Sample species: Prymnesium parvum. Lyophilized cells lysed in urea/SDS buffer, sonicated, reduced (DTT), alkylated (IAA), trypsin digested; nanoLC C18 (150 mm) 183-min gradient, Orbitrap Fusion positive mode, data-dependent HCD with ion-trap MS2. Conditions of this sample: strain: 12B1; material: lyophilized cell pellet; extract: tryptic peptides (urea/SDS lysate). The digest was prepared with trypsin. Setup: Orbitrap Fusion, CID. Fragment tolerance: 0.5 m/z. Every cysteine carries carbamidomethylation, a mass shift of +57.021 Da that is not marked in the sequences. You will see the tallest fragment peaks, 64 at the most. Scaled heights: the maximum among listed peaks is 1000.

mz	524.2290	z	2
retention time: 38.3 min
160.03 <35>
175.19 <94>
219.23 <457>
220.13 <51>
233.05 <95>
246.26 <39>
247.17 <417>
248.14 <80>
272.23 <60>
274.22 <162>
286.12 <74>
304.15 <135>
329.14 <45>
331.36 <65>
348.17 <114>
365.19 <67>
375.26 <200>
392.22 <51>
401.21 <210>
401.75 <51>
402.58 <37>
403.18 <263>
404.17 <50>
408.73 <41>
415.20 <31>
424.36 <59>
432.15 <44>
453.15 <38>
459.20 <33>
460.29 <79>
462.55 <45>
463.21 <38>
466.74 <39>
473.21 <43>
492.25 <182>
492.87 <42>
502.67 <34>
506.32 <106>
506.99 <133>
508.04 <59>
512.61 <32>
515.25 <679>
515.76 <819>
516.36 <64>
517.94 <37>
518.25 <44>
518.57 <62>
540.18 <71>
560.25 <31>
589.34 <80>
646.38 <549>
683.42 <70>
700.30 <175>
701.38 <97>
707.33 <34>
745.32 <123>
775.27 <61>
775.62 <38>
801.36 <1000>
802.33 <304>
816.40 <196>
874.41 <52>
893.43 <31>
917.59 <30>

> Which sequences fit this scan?
FVTCSYDR
Conf.: strong
Other contenders: none close

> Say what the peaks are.
y1 175.19
a2 219.23
b2 247.17
y2-H2O 272.23
b3 348.17
y6++ 401.21
y3 453.15
precursor-H2O++ 515.25
y4 540.18
y5 700.30
y5 isotope 701.38
y6 801.36
y6 isotope 802.33